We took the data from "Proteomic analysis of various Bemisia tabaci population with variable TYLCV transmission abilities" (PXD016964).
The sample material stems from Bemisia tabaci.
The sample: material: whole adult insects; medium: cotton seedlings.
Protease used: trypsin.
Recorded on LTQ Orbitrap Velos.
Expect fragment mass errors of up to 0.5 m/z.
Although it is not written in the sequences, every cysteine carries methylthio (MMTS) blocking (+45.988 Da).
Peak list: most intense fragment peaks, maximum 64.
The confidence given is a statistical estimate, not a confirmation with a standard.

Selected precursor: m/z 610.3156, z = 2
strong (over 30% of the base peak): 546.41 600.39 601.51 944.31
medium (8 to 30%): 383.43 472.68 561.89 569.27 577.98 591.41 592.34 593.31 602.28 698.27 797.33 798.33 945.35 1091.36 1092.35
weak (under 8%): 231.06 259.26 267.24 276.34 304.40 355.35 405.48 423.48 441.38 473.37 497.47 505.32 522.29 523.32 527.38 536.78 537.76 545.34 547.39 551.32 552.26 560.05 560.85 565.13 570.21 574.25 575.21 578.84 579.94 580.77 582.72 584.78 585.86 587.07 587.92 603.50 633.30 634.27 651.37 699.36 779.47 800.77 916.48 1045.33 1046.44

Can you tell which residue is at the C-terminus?
Residue: arginine (R).

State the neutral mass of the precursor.
Computed: 1218.617 Da. Method: (m/z − 1.00728) × 2.

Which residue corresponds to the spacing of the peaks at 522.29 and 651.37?
The residue mass of glutamate (E) is 129.04, which matches the gap of 129.08.

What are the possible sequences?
{"KFFVEQHER": "99%"}

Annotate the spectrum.
472.68 [y7²⁺]; 505.32 [b4-NH3]; 522.29 [b4]; 523.32 [b4+i]; 546.41 [y8²⁺]; 551.32 [y4-H2O]; 569.27 [y4]; 570.21 [y4+i]; 633.30 [b5-H2O]; 651.37 [b5]; 698.27 [y5]; 699.36 [y5+i]; 797.33 [y6]; 798.33 [y6+i]; 916.48 [b7]; 944.31 [y7]; 945.35 [y7+i]; 1045.33 [b8]; 1046.44 [b8+i]; 1091.36 [y8]; 1092.35 [y8+i]